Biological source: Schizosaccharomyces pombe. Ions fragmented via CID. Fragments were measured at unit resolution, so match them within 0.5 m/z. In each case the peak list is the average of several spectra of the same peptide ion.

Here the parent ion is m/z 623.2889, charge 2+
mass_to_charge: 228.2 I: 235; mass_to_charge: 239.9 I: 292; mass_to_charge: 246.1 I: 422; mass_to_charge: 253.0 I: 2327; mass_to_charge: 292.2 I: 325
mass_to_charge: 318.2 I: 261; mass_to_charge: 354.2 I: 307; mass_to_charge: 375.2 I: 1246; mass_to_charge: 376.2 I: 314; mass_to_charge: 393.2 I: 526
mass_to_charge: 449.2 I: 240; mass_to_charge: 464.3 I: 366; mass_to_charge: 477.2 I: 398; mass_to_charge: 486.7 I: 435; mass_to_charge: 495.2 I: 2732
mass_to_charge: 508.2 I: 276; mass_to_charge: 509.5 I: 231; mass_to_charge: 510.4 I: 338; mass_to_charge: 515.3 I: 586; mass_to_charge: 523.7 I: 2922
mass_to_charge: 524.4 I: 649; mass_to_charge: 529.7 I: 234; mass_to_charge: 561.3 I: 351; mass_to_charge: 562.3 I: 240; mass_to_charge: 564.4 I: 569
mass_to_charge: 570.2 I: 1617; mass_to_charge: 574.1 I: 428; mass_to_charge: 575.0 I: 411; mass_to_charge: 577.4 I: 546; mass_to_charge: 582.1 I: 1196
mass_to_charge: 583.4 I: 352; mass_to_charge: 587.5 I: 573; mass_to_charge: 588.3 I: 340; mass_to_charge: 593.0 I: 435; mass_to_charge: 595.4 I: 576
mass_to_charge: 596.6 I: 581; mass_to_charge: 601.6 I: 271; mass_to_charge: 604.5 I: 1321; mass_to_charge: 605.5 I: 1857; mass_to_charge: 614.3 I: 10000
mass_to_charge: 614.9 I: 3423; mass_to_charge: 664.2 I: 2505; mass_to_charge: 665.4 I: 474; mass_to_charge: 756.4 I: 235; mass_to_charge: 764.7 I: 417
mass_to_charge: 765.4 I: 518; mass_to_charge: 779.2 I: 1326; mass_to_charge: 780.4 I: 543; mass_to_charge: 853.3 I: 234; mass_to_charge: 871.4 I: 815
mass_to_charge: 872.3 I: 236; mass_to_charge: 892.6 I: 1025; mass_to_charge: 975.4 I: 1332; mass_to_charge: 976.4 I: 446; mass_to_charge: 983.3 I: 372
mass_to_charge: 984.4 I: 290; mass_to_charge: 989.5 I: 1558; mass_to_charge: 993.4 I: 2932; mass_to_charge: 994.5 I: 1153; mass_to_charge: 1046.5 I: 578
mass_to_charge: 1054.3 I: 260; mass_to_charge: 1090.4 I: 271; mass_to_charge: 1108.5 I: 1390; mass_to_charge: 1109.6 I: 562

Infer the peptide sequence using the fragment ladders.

The precursor has m/z 623.2889 and charge 2+, which gives a neutral mass of 1244.563 Da.

y series read C-terminus first; origin at water plus a proton (19.018):
y? 375.2: +356.2 = an unassigned stretch
y? 664.2: +289.0 = possibly C + W
y? 779.2: +115.0 = D
y? 892.6: +113.4 = L/I
y? 993.4: +100.8 = T
y? 1108.5: +115.1 = D
MH+ - last y ion: 137.1 = H

The b series is read from the N-terminus and starts from a proton (1.007):
b2 253.0: +252.0 = possibly D + H
b3 354.2: +101.2 = T
b5 582.1: +227.9 = possibly D + L/I, or E + V, or M + P, or N + N
b7 756.4: +174.3 = possibly A + C, or S + S
b8 871.4: +115.0 = D
Last b ion to MH+ minus water: 356.2 = an unassigned stretch

The steps fix HDTLD[174.3 Da]D[356.2 Da], where a mass stands for residues that they leave open. L is written for L/I.

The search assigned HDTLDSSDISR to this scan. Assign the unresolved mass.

174.3: SS, 174.064 by calculation
356.2: ISR, 356.217 by calculation
Its calculated mass is 1244.563 Da, and the precursor gives 1244.563.

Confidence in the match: 0.99
Fragment ions: 375.2 (y3), 664.2 (y6), 779.2 (y7), 892.6 (y8), 993.4 (y9), 1108.5 (y10), 253.0 (b2), 354.2 (b3), 582.1 (b5), 756.4 (b7), 871.4 (b8), 975.4 (y9-H2O), 1090.4 (y10-H2O), 449.2 (b4-H2O), 853.3 (b8-H2O), 614.3 (parent-H2O++), 376.2 (y3 isotope), 872.3 (b8 isotope), 994.5 (y9 isotope), 1109.6 (y10 isotope)